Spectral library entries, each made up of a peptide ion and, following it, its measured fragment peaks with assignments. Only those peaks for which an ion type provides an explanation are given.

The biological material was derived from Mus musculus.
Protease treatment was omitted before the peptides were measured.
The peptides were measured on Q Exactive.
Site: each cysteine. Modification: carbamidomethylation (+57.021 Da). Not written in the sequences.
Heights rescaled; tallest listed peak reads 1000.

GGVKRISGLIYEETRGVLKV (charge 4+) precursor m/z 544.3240
1) Peak: 1788.017, Intensity: 1000 [a17]
2) Peak: 1716.937, Intensity: 668 [b16]
3) Peak: 1816.016, Intensity: 645 [b17]
4) Peak: 868.535, Intensity: 495 [b9]
5) Peak: 840.546, Intensity: 463 [a9]
6) Peak: 136.076, Intensity: 370 [immonium Y]
7) Peak: 953.619, Intensity: 359 [a10]
8) Peak: 981.615, Intensity: 337 [b10]
9) Peak: 2174.256, Intensity: 219 [precursor]
10) Peak: 1193.654, Intensity: 200 [y10]
11) Peak: 118.086, Intensity: 190 [y1]
12) Peak: 755.450, Intensity: 98 [b8]
13) Peak: 102.055, Intensity: 90 [immonium E]
14) Peak: 246.181, Intensity: 85 [y2]
15) Peak: 965.047, Intensity: 71 [b18^2]
16) Peak: 1030.588, Intensity: 68 [y9]
17) Peak: 229.155, Intensity: 48 [y2-NH3]
18) Peak: 572.845, Intensity: 44 [b11^2]
19) Peak: 386.755, Intensity: 40 [y7^2]
20) Peak: 414.245, Intensity: 35 [internal-RISG]
21) Peak: 588.816, Intensity: 25 [y10-NH3^2]
22) Peak: 701.887, Intensity: 24 [b13^2]
23) Peak: 653.874, Intensity: 23 [y11^2]
24) Peak: 637.367, Intensity: 19 [b12^2]
25) Peak: 425.766, Intensity: 18 [b9-H2O^2]
Assignment confidence: secure, 99%